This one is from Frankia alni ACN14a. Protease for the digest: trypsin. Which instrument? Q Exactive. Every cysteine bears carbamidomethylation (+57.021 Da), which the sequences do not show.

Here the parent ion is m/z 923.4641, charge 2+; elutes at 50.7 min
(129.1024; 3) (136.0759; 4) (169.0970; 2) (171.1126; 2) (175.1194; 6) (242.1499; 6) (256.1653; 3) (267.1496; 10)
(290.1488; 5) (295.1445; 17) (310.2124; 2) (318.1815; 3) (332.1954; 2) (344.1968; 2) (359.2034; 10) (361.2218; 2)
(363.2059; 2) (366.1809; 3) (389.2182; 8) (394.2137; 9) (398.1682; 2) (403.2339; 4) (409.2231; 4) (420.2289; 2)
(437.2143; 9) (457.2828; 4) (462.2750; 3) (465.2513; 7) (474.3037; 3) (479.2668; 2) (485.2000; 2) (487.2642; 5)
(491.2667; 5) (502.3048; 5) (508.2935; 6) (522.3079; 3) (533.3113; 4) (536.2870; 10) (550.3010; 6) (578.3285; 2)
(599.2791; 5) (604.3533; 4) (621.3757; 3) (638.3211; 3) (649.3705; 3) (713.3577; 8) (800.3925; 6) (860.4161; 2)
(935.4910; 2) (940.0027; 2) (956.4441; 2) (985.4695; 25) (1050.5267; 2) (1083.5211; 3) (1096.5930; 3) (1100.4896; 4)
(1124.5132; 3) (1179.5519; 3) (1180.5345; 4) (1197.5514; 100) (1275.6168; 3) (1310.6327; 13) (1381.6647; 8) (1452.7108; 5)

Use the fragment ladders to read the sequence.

The neutral mass is 1844.914 Da for the 2+ precursor at m/z 923.4641.

y-ion ladder, read starting at the C-terminus, from H2O plus a proton (19.018):
y1 175.1194: +156.1016 = R
y3 359.2034: +184.0840 = perhaps P + S (order unknown)
y4 487.2642: +128.0608 = Q
y6 713.3577: +226.0935 = perhaps E + P (order unknown)
y7 800.3925: +87.0348 = S
y9 985.4695: +185.0770 = perhaps A + N, or G + Q (order unknown)
y10 1100.4896: +115.0201 = D
y11 1197.5514: +97.0618 = P
y12 1310.6327: +113.0813 = L/I
y13 1381.6647: +71.0320 = A
y14 1452.7108: +71.0461 = A
From the last y ion to the whole peptide (MH+): 393.21 = a gap (residues unknown)

Start at 1.007 (a proton) and follow the b series from the N-terminus:
b2 295.1445: +294.1372 = a gap consistent with F + F
b3 394.2137: +99.0692 = V
b4 465.2513: +71.0376 = A
b5 536.2870: +71.0357 = A
b6 649.3705: +113.0835 = L/I

Result: <gap 294.1372>VAALPD<gap 185.0770>S<gap 226.0935>Q<gap 184.0840>R, incomplete where a mass is shown. L stands for leucine or isoleucine, which have the same mass.

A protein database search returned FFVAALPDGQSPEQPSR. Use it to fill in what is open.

- FF: calculated 294.137, observed 294.1372
- GQ: calculated 185.080, observed 185.0770
- PE: calculated 226.095, observed 226.0935
- PS: calculated 184.085, observed 184.0840
The whole peptide comes to 1844.906 Da, against 1844.914 measured.

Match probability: 0.99
Labelled peaks:
m/z 175.12: y1 +R
m/z 359.20: y3 +PS
m/z 487.26: y4 +Q
m/z 713.36: y6 +PE
m/z 800.39: y7 +S
m/z 985.47: y9 +GQ
m/z 1100.49: y10 +D
m/z 1197.55: y11 +P
m/z 599.28: y11²⁺
m/z 1310.63: y12 +L
m/z 1381.66: y13 +A
m/z 1452.71: y14 +A
m/z 295.14: b2 +FF
m/z 394.21: b3 +V
m/z 465.25: b4 +A
m/z 536.29: b5 +A
m/z 649.37: b6 +L
m/z 1179.55: y11-H2O
m/z 1180.53: y11-NH3
m/z 267.15: a2
m/z 508.29: a5
m/z 621.38: a6
m/z 171.11: internal-VA
m/z 242.15: internal-VAA
m/z 256.17: internal-AAL
m/z 318.18: internal-FVA
m/z 389.22: internal-FVAA
m/z 398.17: internal-PDGQ
m/z 485.20: internal-PDGQS